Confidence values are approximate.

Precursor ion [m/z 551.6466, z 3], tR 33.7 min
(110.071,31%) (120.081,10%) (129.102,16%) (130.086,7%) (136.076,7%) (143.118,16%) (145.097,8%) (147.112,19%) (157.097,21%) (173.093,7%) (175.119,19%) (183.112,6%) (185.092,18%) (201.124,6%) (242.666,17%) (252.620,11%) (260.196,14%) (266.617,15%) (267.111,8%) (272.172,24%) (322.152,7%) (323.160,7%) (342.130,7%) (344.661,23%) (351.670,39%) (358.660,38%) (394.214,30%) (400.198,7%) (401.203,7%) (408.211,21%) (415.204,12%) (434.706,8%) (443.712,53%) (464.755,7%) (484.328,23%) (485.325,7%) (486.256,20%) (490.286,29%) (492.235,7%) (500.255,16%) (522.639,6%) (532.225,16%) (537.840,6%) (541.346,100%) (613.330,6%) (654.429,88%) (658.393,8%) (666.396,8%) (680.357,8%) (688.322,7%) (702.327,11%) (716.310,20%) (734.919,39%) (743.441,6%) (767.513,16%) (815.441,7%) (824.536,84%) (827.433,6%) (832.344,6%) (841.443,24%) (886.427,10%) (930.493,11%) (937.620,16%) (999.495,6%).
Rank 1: SPHEQHLGILGPVLR
How sure: secure
Competing matches: nothing close
Modified residues: none | Formula: C74H121N23O20 | Calculated mass: 1651.9158 Da | Explained intensity: 61% | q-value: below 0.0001 | Observed mass: 1651.918 Da | Order taken from the database: E4-Q5, P12-L14
Assigned peaks:
(110.071,31%)(immonium H) (120.081,10%)(n/a) (129.102,16%)(n/a) (130.086,7%)(n/a) (136.076,7%)(n/a) (143.118,16%)(n/a) (145.097,8%)(n/a) (147.112,19%)(n/a) (157.097,21%)(a2) (173.093,7%)(n/a) (175.119,19%)(y1) (183.112,6%)(n/a) (185.092,18%)(b2) (201.124,6%)(n/a) (242.666,17%)(y4^2+) (252.620,11%)(n/a) (260.196,14%)(n/a) (266.617,15%)(n/a) (267.111,8%)(int(HE)) (272.172,24%)(n/a) (322.152,7%)(b3) (323.160,7%)(n/a) (342.130,7%)(n/a) (344.661,23%)(n/a) (351.670,39%)(n/a) (358.660,38%)(b6^2+) (394.214,30%)(n/a) (400.198,7%)(n/a) (401.203,7%)(n/a) (408.211,21%)(n/a) (415.204,12%)(b7^2+) (434.706,8%)(b8-H2O^2+) (443.712,53%)(b8^2+) (464.755,7%)(n/a) (484.328,23%)(y4) (485.325,7%)(n/a) (486.256,20%)(n/a) (490.286,29%)(y13^3+) (492.235,7%)(n/a) (500.255,16%)(b9^2+) (522.639,6%)(y14^3+) (532.225,16%)(int(HEQH)) (537.840,6%)(y10^2+) (541.346,100%)(y5) (613.330,6%)(n/a) (654.429,88%)(y6) (658.393,8%)(n/a) (666.396,8%)(y12^2+) (680.357,8%)(n/a) (688.322,7%)(n/a) (702.327,11%)(n/a) (716.310,20%)(b6) (734.919,39%)(y13^2+) (743.441,6%)(n/a) (767.513,16%)(y7) (815.441,7%)(n/a) (824.536,84%)(y8) (827.433,6%)(n/a) (832.344,6%)(n/a) (841.443,24%)(n/a) (886.427,10%)(b8) (930.493,11%)(n/a) (937.620,16%)(y9) (999.495,6%)(b9).

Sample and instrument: The sample material stems from Scophthalmus maximus. The sample: material: liver lipid droplets; time: 48 hours post-injection; treatment: PBS injection (control). Enzyme: trypsin. Instrument: Q Exactive HF, HCD.